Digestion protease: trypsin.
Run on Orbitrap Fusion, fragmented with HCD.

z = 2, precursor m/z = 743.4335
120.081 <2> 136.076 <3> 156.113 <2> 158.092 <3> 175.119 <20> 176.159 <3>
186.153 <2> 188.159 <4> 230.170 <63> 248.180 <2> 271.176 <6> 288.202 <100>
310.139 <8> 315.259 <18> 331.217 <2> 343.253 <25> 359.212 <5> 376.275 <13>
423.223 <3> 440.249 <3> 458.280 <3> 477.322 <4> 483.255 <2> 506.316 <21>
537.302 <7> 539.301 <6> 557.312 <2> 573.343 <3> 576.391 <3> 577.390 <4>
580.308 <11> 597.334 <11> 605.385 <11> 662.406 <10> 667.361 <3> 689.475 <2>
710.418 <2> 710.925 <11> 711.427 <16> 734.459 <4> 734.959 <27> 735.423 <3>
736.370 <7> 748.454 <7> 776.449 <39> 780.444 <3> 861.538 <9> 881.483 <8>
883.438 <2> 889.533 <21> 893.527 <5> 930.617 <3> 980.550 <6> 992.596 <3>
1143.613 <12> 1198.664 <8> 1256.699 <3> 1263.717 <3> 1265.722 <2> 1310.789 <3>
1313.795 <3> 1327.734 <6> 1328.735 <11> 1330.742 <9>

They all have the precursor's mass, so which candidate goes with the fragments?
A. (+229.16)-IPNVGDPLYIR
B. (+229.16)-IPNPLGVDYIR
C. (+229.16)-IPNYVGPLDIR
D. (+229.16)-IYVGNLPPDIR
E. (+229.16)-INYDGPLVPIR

Answer: D ((+229.16)-IYVGNLPPDIR). b and y ion matches: 5 for A, 5 for B, 5 for C, 14 for D and 5 for E.

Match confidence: confident
Fragment assignments: 288.20 y2 | 230.17 cleaved tag | 776.45 b5 | 343.25 b1 | 506.32 b2 | 889.53 b6 | 175.12 y1 | 315.26 a1 | 1143.61 y10 | 605.39 b3 | 580.31 y5-17 | 597.33 y5 | 662.41 b4 | 861.54 a6 | 310.14 int. PPD | 1198.66 b9 | 881.48 y8 | 748.45 a5 | 980.55 y9 | 271.18 y2-17 | 577.39 a3 | 136.08 immonium Y | 423.22 int. LPPD | 158.09 y1-17 | 710.42 y6 | 483.26 y4-17